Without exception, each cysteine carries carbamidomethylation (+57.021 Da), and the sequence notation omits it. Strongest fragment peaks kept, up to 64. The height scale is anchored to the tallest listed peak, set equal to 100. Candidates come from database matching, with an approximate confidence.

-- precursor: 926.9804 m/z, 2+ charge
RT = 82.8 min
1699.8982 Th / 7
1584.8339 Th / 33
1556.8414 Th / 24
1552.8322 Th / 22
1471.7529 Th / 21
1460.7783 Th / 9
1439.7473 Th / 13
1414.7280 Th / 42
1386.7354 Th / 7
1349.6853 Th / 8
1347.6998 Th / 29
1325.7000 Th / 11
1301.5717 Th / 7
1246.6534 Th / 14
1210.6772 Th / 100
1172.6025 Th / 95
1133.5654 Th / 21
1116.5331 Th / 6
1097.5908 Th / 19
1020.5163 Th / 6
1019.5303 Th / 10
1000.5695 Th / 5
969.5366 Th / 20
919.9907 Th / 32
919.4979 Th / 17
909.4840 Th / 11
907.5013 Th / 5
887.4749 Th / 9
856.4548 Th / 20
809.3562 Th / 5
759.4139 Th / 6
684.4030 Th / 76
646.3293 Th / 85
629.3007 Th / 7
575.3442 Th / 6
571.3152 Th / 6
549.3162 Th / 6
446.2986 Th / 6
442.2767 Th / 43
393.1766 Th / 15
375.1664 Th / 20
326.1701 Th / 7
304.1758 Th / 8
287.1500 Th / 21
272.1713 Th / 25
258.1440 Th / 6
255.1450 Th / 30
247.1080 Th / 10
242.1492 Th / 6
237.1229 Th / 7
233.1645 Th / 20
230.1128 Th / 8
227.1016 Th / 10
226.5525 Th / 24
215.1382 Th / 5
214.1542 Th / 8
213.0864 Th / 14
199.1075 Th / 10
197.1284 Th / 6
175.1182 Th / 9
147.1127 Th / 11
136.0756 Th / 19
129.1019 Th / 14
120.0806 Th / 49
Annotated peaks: 129.10 is y1-H2O | 136.08 is Y immonium | 147.11 is y1 | 237.12 is a2 | 247.11 is b2-H2O | 375.17 is b3-H2O | 393.18 is b3 | 446.30 is y4 | 575.34 is y5 | 1019.53 is y9 | 1116.53 is y10-NH3 | 1133.57 is y10 | 1246.65 is y11 | 1347.70 is y12 | 1460.78 is y13
Best hit: YTQITLNSDEIESIVK
Confidence in the match: 0.90
Precursor error: -0.2 ppm
Matched intensity: 16%
Bonds covered: 8 of 15
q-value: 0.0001
Taxon: Fervidobacterium pennivorans
Observed mass: 1851.946 Da
Order taken from the database: Y1-Q3, S8-I11, S13-V15

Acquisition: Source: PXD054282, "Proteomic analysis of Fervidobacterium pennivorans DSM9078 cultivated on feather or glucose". Derived from Fervidobacterium pennivorans DSM 9078. Sample conditions: strain: DSM 9078; genome: CP003260. Digestion protease: trypsin. These spectra were measured on Orbitrap Exploris 480.